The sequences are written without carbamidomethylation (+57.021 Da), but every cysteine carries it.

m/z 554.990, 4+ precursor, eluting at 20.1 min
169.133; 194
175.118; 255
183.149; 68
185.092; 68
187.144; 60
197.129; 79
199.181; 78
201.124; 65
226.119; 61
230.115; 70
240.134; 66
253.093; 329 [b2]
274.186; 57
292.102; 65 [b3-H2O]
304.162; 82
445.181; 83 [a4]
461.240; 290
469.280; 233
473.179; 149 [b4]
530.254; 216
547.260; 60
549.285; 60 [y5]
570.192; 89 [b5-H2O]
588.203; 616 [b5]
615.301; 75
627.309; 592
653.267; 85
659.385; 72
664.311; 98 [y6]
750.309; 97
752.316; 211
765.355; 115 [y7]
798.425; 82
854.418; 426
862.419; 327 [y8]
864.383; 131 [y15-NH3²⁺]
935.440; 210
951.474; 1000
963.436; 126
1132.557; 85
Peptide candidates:
1) HN[+0.9840]GYDPCNMKHPTDLDSSK (high, 90%)
Mods: deamidation on N2 | Formula: C91H137N27O34S2 | Theoretical neutral mass: 2215.9263 Da | Intensity explained: 29% | Backbone bonds with an ion: 7 of 18 | Stretches of unproven order: H1-N2, G3-Y4, P6-H11, L15-K19

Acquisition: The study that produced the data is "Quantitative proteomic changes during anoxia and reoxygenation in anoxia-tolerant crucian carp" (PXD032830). Proteolysis: trypsin. The spectra were recorded on Q Exactive.